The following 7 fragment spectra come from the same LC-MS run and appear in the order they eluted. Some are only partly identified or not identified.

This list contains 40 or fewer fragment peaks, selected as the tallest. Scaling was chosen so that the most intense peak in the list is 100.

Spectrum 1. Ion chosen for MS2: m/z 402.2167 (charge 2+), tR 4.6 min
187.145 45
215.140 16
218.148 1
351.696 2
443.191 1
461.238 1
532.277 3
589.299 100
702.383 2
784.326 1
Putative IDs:
- TIGADQAK	99%
Ion assignments:
187.15 a2
215.14 b2
218.15 y2
351.70 y7++
461.24 y4
532.28 y5
589.30 y6
702.38 y7

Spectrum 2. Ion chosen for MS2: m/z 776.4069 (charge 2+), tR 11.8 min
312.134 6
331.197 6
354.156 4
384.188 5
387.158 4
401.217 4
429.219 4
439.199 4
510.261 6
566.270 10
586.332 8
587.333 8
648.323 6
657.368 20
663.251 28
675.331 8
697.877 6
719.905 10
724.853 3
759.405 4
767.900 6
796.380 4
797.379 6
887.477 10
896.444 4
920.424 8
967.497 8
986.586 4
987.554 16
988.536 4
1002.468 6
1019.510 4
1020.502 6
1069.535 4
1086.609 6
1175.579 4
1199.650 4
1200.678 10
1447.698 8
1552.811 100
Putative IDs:
- SAGHNVVMVAPVSQR	90%
Ion assignments:
566.27 b6
586.33 y5
657.37 y6
767.90 precursor-NH3++
796.38 b8
887.48 y8
1199.65 y11

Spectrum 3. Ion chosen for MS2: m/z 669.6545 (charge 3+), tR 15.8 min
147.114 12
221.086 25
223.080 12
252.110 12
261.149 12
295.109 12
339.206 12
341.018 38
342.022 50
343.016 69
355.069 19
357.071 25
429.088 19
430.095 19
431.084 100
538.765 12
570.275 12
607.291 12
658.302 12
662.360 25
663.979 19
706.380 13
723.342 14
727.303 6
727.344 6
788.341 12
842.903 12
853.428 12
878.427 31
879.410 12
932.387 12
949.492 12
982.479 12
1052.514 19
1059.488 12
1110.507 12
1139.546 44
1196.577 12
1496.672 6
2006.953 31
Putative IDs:
- NHAGTIEAHQWSGGEWVK	90%
Ion assignments:
147.11 y1
252.11 b2
538.77 y9++
607.29 y10++
658.30 b12-NH3++
663.98 precursor-NH3+++
723.34 b7
788.34 b15++
842.90 y15++
878.43 y16++
1059.49 b10
2006.95 precursor

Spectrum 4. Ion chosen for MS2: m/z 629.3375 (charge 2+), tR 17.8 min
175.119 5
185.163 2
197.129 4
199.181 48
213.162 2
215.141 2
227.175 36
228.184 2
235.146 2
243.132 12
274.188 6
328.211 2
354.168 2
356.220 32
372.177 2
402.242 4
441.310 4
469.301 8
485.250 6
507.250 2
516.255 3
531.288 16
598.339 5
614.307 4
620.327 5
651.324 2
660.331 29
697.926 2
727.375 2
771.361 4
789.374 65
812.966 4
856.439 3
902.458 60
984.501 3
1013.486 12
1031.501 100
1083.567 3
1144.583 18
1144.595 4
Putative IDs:
- ILEIEEEQVR	99%
Ion assignments:
175.12 y1
199.18 a2
215.14 int(LE-CO)
227.18 b2
243.13 int(LE)
274.19 y2
354.17 int(EIE-H2O)
356.22 b3
372.18 int(EIE)
402.24 y3
441.31 a4
469.30 b4
507.25 y8-H2O++
516.26 y8++
531.29 y4
598.34 b5
620.33 precursor-H2O++
660.33 y5
771.36 y6-H2O
789.37 y6
856.44 b7
902.46 y7
984.50 b8
1013.49 y8-H2O
1031.50 y8
1083.57 b9
1144.58 y9

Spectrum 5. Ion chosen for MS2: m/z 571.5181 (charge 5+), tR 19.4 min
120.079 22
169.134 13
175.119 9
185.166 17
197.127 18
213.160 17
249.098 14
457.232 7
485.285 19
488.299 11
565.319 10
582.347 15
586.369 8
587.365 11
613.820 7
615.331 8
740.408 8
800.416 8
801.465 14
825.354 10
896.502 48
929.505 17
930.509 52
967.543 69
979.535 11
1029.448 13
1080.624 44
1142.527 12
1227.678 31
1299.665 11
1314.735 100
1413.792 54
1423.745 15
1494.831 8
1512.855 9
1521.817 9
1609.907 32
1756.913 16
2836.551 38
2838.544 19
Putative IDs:
- QHNLTRPDGPKPVVSFIAGVSAPPGRR	90%
Ion assignments:
120.08 imm. F
169.13 int(PV-CO)
175.12 y1
197.13 int(PV)
249.10 b2-NH3
485.29 y4
565.32 y5-NH3
582.35 y5
613.82 b11-H2O++
740.41 y7
896.50 y9
967.54 y10
979.54 b18++
1080.62 y11
1227.68 y12
1314.74 y13
1413.79 y14
1423.75 b13-NH3
1494.83 y15-H2O
1512.86 y15
1521.82 b14-H2O
1609.91 y16
1756.91 b16-NH3

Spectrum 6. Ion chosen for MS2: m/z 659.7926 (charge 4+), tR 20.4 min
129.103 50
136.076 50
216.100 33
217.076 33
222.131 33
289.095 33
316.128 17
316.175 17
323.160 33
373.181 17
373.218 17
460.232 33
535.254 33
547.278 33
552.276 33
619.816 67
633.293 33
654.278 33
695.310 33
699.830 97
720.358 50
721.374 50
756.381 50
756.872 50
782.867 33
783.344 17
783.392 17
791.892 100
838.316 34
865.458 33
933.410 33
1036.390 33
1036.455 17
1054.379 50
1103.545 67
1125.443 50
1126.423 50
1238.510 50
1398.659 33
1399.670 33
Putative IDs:
- DGYGGLDC(cam)SEALC(cam)GALSDGNSHRPK	60%
Ion assignments:
129.10 y1-H2O
136.08 imm. Y
289.10 int(C(cam)GA)
547.28 y10-NH3++
619.82 y12++
699.83 y13++
721.37 y6-NH3
756.38 y14++
783.39 y15-NH3++
791.89 y15++
838.32 b8
1054.38 b10
1238.51 b12
1398.66 y13
1399.67 y13 iso1

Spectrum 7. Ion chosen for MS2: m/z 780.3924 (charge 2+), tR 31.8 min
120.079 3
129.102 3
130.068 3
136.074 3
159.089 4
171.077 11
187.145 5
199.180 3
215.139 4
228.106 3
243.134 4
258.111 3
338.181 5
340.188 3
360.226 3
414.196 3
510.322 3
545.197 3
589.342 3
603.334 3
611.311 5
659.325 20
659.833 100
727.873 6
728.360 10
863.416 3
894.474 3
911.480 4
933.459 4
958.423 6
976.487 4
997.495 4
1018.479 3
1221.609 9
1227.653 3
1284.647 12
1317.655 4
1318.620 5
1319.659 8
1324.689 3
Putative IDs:
- EIPPFLC(cam)DLDVNK	90%
Ion assignments:
120.08 imm. F
129.10 y1-H2O
215.14 a2
243.13 b2
340.19 b3
360.23 y3
659.33 y11++
976.49 y8
1317.66 y11

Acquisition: The sample: organism: Schwanniomyces etchellsii; strain: CECT 11406; material: yeast cells. Protein cleavage by trypsin. Note that the instrument was TripleTOF 6600+.